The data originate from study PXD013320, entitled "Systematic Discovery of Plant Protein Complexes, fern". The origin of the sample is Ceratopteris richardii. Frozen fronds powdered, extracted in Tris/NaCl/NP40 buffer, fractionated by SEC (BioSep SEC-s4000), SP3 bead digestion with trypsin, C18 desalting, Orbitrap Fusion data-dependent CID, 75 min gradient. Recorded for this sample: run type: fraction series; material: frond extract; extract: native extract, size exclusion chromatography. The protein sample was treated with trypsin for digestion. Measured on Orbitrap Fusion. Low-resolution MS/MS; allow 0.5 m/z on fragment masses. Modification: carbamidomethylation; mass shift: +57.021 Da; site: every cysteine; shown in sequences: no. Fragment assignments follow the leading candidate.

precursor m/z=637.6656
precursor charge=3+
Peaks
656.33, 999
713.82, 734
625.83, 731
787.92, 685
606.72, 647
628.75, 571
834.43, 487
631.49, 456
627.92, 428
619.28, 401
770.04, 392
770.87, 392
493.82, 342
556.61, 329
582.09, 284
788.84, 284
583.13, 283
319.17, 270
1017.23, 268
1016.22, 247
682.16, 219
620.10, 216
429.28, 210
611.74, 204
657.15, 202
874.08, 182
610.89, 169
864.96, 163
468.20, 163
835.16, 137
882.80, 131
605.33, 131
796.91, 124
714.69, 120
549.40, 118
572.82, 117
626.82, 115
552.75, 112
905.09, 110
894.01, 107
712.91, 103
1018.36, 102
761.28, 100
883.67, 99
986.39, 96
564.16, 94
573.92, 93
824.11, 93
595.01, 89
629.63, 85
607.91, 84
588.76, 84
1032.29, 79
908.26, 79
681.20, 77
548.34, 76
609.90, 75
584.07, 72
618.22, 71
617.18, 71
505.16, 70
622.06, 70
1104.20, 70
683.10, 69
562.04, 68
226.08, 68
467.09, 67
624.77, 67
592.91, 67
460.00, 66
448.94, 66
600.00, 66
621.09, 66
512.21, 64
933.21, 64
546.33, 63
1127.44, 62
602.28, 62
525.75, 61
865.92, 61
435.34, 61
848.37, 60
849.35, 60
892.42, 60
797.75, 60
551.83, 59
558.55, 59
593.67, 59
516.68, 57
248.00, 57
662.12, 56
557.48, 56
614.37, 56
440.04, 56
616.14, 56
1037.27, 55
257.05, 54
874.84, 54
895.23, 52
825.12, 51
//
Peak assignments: y3 319.17; y8^2 429.28; y9 986.39; y9^2 493.82; y11^2 606.72; y12^2 656.33; y13^2 713.82; y14^2 770.87; y15^2 834.43; b10^2 556.61; b14^2 796.91; b2-18 226.08; b4-17 468.20; b14-18^2 787.92; b16-18^2 874.08
Top hit: QDKIDVPEEGRLPDATK [confident, 99%]
Formula: C81H135N23O30; Theoretical neutral mass: 1909.9745 Da